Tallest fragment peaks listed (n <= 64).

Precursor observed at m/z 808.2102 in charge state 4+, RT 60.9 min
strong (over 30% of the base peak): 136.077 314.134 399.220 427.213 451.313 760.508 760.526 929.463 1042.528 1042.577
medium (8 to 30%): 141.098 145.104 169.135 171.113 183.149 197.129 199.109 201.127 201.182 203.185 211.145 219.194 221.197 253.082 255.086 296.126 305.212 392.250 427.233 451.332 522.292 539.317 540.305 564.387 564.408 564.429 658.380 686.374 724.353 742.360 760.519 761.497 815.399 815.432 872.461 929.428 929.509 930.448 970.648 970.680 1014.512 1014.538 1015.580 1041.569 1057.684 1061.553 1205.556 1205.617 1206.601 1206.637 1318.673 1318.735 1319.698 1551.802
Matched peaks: y1 451.313; y2 564.408; y4 760.526; y6 970.648; y7 1057.684; b1 392.250; b2 539.317; b3 686.374; b4 815.432; b5 872.461; b6 929.463; b8 1205.617; b9 1318.673; a3 658.380; internal PTD-H2O 296.126; internal PTD 314.134; internal PTDII 540.305; Y immonium 136.077; cleaved tag 305.212
Candidates:
1. (+304.21)-SFFEGGIYLPTDIISDISPLPVLK(+304.21), probability 99%
PTMs: an iTRAQ 8-plex tag on the N-terminus and an iTRAQ 8-plex tag on K24
Chemical formula: C139[13C]14H241N31[15N]2O42
Precursor mass error: -0.9 ppm
Intensity explained: 42%
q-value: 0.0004
Residues whose order the peaks leave open: I7-Y8, P10-I17, P19-L20, P21-V22

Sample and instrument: The material is from Arachis hypogaea. Digestion: trypsin. Instrument of acquisition: TripleTOF 5600.